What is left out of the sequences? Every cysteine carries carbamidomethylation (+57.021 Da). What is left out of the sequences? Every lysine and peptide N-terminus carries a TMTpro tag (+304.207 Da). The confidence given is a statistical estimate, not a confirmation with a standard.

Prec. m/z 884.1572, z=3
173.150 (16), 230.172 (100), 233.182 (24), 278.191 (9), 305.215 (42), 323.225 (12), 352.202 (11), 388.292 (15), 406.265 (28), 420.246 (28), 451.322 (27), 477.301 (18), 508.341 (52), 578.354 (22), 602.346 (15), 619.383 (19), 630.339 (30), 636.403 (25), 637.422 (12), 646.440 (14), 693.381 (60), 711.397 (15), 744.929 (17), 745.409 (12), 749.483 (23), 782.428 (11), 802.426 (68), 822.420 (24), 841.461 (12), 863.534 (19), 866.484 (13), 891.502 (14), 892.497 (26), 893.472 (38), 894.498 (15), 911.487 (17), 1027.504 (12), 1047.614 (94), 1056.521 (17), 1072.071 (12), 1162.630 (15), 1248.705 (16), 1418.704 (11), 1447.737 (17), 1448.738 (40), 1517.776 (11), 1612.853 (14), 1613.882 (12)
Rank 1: TATDEAYKDPSNLQGK
Match confidence: 99%
Molecular formula: C97[13C]21H191N23[15N]6O38; Monoisotopic mass: 2649.4431 Da; Share of listed intensity explained: 48%; Bond coverage: 13 of 15; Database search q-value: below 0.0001; From protein: Spectrin alpha chain, non-erythrocytic 1 (Sptan1, P16546); Measured neutral mass: 2649.450 Da; Order taken from the database: A6-Y7, P10-S11
Peak assignments:
173.150 16 n/a
230.172 100 n/a
233.182 24 n/a
278.191 9 n/a
305.215 42 cleaved tag
323.225 12 n/a
352.202 11 n/a
388.292 15 n/a
406.265 28 b1
420.246 28 n/a
451.322 27 y1
477.301 18 b2
508.341 52 y2
578.354 22 b3
602.346 15 n/a
619.383 19 y3-NH3
630.339 30 n/a
636.403 25 y3
637.422 12 n/a
646.440 14 n/a
693.381 60 b4
711.397 15 n/a
744.929 17 n/a
745.409 12 n/a
749.483 23 y4
782.428 11 n/a
802.426 68 b9++
822.420 24 b5
841.461 12 n/a
863.534 19 y5
866.484 13 n/a
891.502 14 n/a
892.497 26 n/a
893.472 38 n/a
894.498 15 n/a
911.487 17 n/a
1027.504 12 n/a
1047.614 94 y7
1056.521 17 b7
1072.071 12 b14++
1162.630 15 y8
1248.705 16 n/a
1418.704 11 n/a
1447.737 17 n/a
1448.738 40 n/a
1517.776 11 n/a
1612.853 14 n/a
1613.882 12 n/a

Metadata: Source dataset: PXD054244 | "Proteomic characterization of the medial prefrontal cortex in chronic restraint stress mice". Derived from Mus musculus. Sample details: material: medial prefrontal cortex. Proteins were cut into peptides with trypsin. What were the spectra measured on? Orbitrap Fusion Lumos.